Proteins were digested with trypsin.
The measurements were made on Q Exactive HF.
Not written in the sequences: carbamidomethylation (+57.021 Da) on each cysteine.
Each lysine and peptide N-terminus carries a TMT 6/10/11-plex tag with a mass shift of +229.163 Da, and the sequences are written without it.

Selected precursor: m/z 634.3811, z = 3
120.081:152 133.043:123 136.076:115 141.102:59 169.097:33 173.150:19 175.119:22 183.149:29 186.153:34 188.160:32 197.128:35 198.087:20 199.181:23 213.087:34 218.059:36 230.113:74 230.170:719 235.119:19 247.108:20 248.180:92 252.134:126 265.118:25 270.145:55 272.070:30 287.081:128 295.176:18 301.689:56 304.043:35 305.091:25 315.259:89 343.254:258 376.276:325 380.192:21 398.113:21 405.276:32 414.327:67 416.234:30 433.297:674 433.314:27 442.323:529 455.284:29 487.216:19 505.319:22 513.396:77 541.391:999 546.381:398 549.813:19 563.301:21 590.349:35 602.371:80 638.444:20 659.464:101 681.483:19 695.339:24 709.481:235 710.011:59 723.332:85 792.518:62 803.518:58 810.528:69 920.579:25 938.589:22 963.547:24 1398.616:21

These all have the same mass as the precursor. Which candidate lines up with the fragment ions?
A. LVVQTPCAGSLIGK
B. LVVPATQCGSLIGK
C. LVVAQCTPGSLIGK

Option: B; peptide: LVVPATQCGSLIGK. How many b and y ions does each candidate match? 8 for A, 13 for B and 8 for C.

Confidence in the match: 99%
Peak assignments: 133.04 C(cam) immonium | 141.10 int PA-CO | 169.10 int PA | 197.13 int VP | 218.06 int CG | 230.11 int TQ | 230.17 whole tag | 252.13 int PAT-H2O | 270.15 int PAT | 287.08 int CGS-H2O | 305.09 int CGS | 315.26 a1 | 343.25 b1 | 376.28 y1 | 414.33 a2 | 433.30 y2 | 442.32 b2 | 513.40 a3 | 541.39 b3 | 546.38 y3 | 638.44 b4 | 659.46 y4 | 681.48 a5 | 709.48 b5 | 792.52 b6-H2O | 803.52 y6 | 810.53 b6 | 920.58 b7-H2O | 938.59 b7 | 963.55 y7